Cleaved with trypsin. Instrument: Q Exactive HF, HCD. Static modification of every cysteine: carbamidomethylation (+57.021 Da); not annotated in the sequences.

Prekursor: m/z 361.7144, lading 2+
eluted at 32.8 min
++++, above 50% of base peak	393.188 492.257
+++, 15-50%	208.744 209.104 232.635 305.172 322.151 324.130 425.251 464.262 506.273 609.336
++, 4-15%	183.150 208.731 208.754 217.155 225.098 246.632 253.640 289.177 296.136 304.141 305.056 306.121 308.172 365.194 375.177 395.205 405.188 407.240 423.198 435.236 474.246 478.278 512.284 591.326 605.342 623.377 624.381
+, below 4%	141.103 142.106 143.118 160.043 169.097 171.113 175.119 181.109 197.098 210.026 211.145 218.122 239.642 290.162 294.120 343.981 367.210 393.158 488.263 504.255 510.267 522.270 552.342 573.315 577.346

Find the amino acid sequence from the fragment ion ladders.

From precursor m/z 361.7144 and charge 2+, the neutral mass comes to 721.414 Da.

y ions read from the C-terminal end; the starting point is water plus a proton (19.018):
y2 217.155: +198.137 = a gap consistent with V + V
y4 425.251: +208.096 = a gap consistent with A + H
y5 512.284: +87.033 = S
y6 609.336: +97.052 = P
MH+ minus the last y ion: 113.09 = L/I

b ladder (N-terminus first), start = proton (1.007):
b2 211.145: +210.138 = a gap consistent with L/I + P
b4 435.236: +224.091 = a gap consistent with H + S
b5 506.273: +71.037 = A
b6 605.342: +99.069 = V
Subtract the last b ion from the whole peptide (MH+, less water): 99.07 = V

From b 435.236, y 425.251 and the neutral mass: 137.06 = H

Answer: the peptide is IPSHAVV, with calculated mass 721.412 Da. These steps cannot tell L from I.

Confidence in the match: 99%
Explained peaks: 183.150 (a2), 211.145 (b2), 217.155 (y2), 218.122 (b4^2), 253.640 (b5^2), 296.136 (internal SHA), 304.141 (internal PSH-H2O), 305.172 (y6^2), 308.172 (internal HAV), 322.151 (internal PSH), 393.188 (internal PSHA), 395.205 (internal SHAV), 407.240 (y4-H2O), 425.251 (y4), 435.236 (b4), 478.278 (a5), 488.263 (b5-H2O), 492.257 (internal PSHAV), 506.273 (b5), 512.284 (y5), 577.346 (a6), 591.326 (y6-H2O), 605.342 (b6), 609.336 (y6)